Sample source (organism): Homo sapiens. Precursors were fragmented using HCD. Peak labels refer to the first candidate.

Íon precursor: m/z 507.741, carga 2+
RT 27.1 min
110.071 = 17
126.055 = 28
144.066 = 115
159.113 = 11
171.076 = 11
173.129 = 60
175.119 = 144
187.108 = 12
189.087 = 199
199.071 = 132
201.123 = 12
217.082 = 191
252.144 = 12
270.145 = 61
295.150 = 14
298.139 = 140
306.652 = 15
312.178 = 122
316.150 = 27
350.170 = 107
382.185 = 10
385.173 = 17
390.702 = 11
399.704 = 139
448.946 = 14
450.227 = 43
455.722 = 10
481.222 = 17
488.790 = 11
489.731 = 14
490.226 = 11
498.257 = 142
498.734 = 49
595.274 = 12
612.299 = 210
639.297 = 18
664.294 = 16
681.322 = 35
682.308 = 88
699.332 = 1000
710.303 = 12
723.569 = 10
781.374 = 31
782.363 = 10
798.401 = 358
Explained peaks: 175.119 [y1 +R], 312.178 [y2 +H], 498.257 [y3 +W], 612.299 [y4 +N], 306.652 [y4++], 699.332 [y5 +S], 350.170 [y5++], 798.401 [y6 +V], 399.704 [y6++], 450.227 [y7++ +T], 217.082 [b2 +DT], 316.150 [b3 +V], 295.150 [y2-NH3], 595.274 [y4-NH3], 681.322 [y5-H2O], 682.308 [y5-NH3], 781.374 [y6-NH3], 390.702 [y6-H2O++], 199.071 [b2-H2O], 298.139 [b3-H2O], 385.173 [b4-H2O], 189.087 [a2], 498.734 [prec-H2O++], 159.113 [int(VS-CO)], 173.129 [int(TV-CO)], 187.108 [int(VS)], 201.123 [int(TV)], 110.071 [immonium H]
Proposed peptide: DTVSNWHR
Match probability: 99%
Mods: none
Calculated monoisotopic mass: 1013.4679 Da
Protein: Protein FAM221B (FAM221B, A6H8Z2)
Organism: Homo sapiens
Measured neutral mass: 1013.467 Da